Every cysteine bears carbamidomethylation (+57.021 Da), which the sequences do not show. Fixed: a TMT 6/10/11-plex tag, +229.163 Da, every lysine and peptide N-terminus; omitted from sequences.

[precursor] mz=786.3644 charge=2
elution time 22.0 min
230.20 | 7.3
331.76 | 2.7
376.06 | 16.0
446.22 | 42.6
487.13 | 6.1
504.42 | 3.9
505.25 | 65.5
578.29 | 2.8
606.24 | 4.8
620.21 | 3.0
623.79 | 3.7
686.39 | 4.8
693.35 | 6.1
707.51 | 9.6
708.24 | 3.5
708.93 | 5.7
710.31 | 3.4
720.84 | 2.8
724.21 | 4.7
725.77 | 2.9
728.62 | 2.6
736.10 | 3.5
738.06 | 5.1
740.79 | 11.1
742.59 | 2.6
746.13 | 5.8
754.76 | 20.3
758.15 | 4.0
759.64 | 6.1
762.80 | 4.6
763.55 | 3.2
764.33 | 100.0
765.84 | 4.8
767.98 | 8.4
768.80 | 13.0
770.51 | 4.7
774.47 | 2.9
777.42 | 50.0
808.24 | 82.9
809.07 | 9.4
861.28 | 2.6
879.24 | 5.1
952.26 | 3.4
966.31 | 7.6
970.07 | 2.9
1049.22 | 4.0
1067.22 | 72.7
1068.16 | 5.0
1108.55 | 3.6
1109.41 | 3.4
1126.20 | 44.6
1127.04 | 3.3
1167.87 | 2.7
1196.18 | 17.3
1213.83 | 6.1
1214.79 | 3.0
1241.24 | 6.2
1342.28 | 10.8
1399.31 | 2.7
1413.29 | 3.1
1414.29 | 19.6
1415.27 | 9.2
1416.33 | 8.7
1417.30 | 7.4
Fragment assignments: 376.06 -> y1 | 505.25 -> y2 | 620.21 -> y3 | 707.51 -> y4 | 764.33 -> y5 | 879.24 -> y6 | 966.31 -> y7 | 1126.20 -> y8 | 446.22 -> b2 | 606.24 -> b3 | 693.35 -> b4 | 808.24 -> b5 | 952.26 -> b7 | 1067.22 -> b8 | 1196.18 -> b9 | 487.13 -> y2-H2O | 861.28 -> y6-H2O | 1049.22 -> b8-H2O | 578.29 -> a3 | 777.42 -> prec-H2O^2 | 809.07 -> b5+i | 1068.16 -> b8+i | 1127.04 -> y8+i
Proposed peptide: TDCSDGSDEK (near certain)
Elemental formula: C56[13C]8H104N14[15N]2O27S
Error: -2.8 ppm
Matched intensity: 70%
Bonds covered: 8 of 9
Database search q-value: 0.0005
Protein: Suppressor of tumorigenicity 14 protein homolog (St14, P56677)
Protein positions: 591-600
Observed mass: 1570.714 Da
Residues the ladder does not order: T1-D2

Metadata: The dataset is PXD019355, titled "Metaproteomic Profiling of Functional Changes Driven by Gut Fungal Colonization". The sample originates from Mus musculus. Experimental condition: material: jejunal tissue. Cleavage enzyme: trypsin. For these measurements the instrument was Orbitrap Fusion Lumos and fragmentation was done by CID. Fragment masses are of low resolution, good to about 0.5 m/z.